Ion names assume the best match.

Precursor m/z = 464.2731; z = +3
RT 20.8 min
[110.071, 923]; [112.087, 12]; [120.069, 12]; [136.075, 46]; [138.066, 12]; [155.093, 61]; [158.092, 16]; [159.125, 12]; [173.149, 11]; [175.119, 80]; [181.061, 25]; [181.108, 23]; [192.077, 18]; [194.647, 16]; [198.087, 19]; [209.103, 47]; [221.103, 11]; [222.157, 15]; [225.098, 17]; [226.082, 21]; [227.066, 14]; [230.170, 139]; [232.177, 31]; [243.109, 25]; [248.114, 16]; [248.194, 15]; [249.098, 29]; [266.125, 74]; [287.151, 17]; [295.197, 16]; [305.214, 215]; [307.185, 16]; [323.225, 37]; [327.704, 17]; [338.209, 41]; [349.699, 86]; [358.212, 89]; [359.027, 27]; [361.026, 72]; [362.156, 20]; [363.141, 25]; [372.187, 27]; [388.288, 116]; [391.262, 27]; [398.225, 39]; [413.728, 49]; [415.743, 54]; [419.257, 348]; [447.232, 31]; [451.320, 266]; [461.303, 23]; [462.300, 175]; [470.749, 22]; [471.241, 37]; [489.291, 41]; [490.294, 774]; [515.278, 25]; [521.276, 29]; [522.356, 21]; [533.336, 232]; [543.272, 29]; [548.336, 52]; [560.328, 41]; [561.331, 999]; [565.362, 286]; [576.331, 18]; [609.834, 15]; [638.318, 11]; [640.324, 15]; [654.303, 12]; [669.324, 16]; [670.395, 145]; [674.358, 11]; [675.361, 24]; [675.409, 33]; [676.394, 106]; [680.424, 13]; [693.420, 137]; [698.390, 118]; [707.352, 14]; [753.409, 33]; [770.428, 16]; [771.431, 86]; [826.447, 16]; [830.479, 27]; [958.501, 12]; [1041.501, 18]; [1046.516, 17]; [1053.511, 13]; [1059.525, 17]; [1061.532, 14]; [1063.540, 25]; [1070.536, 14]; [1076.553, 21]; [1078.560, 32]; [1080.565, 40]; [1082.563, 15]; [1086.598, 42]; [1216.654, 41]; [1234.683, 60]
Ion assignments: imm(H) 110.071, int(AH-CO) 181.108, int(AH) 209.103, int(QN) 243.109, int(HQ) 266.125, tag ion 305.214, b4^2+ 349.699, a1 391.262, b5^2+ 413.728, y4^2+ 415.743, b1 419.257, y1 451.320, a2 462.300, b6^2+ 470.749, b2 490.294, a3 533.336, y2-NH3 548.336, b3 561.331, y2 565.362, a4 670.395, y3-H2O 675.409, y3-NH3 676.394, y3 693.420, b4 698.390, b5 826.447, y4 830.479
Possible sequences:
  (tmtpro)-NAAHQNK(tmtpro) [firm]
Modified residues: a TMTpro tag on the N-terminus and a TMTpro tag on K7 | Explained intensity: 71% | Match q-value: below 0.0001 | Protein match: Protein deacetylase HDAC6 (Hdac6, Q9Z2V5) | Position in protein: 1134-1140 | Order not shown by the fragments: none

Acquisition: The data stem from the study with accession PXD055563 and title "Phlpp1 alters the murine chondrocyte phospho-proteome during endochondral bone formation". Species: Mus musculus. Experimental condition: material: chondrocytes; extract: total protein (unenriched); fraction: 05. Protease used: trypsin. Instrument = Orbitrap Fusion Lumos.